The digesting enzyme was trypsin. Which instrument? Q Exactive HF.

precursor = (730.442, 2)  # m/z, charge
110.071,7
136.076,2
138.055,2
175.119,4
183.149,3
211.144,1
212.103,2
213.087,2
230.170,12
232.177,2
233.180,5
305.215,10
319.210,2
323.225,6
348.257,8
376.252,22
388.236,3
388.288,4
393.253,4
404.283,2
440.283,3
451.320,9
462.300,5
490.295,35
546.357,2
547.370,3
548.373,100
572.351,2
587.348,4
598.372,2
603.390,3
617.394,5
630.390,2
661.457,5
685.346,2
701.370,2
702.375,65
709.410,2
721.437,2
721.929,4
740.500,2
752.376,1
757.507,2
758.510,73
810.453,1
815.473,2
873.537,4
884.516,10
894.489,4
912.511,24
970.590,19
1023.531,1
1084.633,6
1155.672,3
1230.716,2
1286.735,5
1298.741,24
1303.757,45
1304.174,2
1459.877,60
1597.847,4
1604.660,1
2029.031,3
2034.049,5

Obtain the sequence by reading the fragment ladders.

In neutral form, the 2+ precursor at m/z 730.442 has a mass of 1458.869 Da.

y series | from C-terminus | start H2O + H+ (19.018):
y1 451.320: +432.302 = K(+304.21)
y2 548.373: +97.053 = P
y3 661.457: +113.084 = L/I
y4 758.510: +97.053 = P
y5 873.537: +115.027 = D
y6 970.590: +97.053 = P
y7 1084.633: +114.043 = N
From the last y ion to the whole peptide (MH+): 375.24 = A with the terminal +304.21

Take a proton (1.007) as the start and read the b series from the N-terminus:
b1 376.252: +375.245 = A with the terminal +304.21
b2 490.295: +114.043 = N
b3 587.348: +97.053 = P
b4 702.375: +115.027 = D
b6 912.511: +210.136 = tentatively L/I + P, order unknown
From the end of the b ladder to the whole peptide (MH+, less water): 529.36 = tentatively K(+304.21) + P, order unknown

Matched peptide: [TMTpro]-ANPDPLPK[TMTpro]. Calculated mass: 1458.869 Da. The steps do not tell L from I, so the letters chosen there are not shown by the ladders.

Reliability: 99%
Fragment matches:
451.320	y1
548.373	y2
661.457	y3
758.510	y4
873.537	y5
970.590	y6
1084.633	y7
376.252	b1
490.295	b2
587.348	b3
702.375	b4
912.511	b6
740.500	y4-H2O
685.346	b4-NH3
348.257	a1
462.300	a2
884.516	a6
721.437	prec-H2O++
721.929	prec-NH3++
1459.877	prec
183.149	PL-CO internal
211.144	PL internal
212.103	NP internal
213.087	PD internal
305.215	tag ion